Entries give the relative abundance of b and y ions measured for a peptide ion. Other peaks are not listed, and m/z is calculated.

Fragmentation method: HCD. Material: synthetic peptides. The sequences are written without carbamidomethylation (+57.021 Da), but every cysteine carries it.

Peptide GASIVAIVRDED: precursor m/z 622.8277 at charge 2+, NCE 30
(129.066 2) b2
(134.045 7) y1
(216.098 19) b3
(329.182 17) b4
(428.250 9) b5
(499.287 3) b6
(534.215 16) y4
(633.284 37) y5
(746.368 43) y6
(817.405 100) y7
(867.541 4) b9
(916.473 87) y8
(1029.557 6) y9
(1116.589 4) y10

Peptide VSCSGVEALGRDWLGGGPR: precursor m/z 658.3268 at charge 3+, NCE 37
(175.119 11) y1
(187.108 14) b2
(272.172 4) y2
(329.193 2) y3
(347.138 1) b3
(386.215 5) y4
(443.236 19) y5
(491.192 3) b5
(507.267 2) y9^2
(535.778 12) y10^2
(556.320 10) y6
(592.320 10) y11^2
(627.839 46) y12^2
(692.360 42) y13^2
(741.894 15) y14^2
(742.399 48) y7
(770.405 65) y15^2
(813.921 100) y16^2
(857.426 11) y8
(893.936 49) y17^2
(937.452 61) y18^2
(1070.549 1) y10

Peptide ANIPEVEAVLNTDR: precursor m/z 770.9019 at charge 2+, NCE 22
(186.087 28) b2
(299.171 18) b3
(391.194 2) y3
(505.237 6) y4
(525.267 1) b5
(618.321 9) y5
(621.820 100) y11^2
(624.335 5) b6
(678.362 15) y12^2
(717.389 5) y6
(753.378 3) b7
(788.426 6) y7
(824.415 2) b8
(917.469 9) y8
(923.483 3) b9
(1016.537 4) y9
(1036.567 2) b10
(1145.580 3) y10
(1242.632 50) y11

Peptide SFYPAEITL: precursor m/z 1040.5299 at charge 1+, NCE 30
(233.150 17) y2
(235.108 38) b2
(398.171 29) b3
(475.276 5) y4
(495.224 17) b4
(566.261 14) b5
(643.366 100) y6
(695.304 42) b6
(806.429 25) y7
(808.388 14) b7

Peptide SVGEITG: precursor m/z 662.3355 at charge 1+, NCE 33
(177.087 20) y2
(187.108 62) b2
(244.129 41) b3
(290.171 13) y3
(373.172 100) b4
(476.235 1) y5
(486.256 12) b5
(587.304 5) b6

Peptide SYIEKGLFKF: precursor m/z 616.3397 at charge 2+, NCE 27
(166.086 16) y1
(251.103 100) b2
(294.181 40) y2
(364.187 25) b3
(434.750 3) y7^2
(441.250 15) y3
(491.292 59) y8^2
(493.229 15) b4
(533.800 13) b9^2
(554.334 3) y4
(572.824 21) y9^2
(611.355 29) y5
(621.324 4) b5
(678.346 9) b6
(739.450 34) y6
(791.430 26) b7
(868.493 63) y7
(938.498 51) b8
(981.577 75) y8
(1066.593 9) b9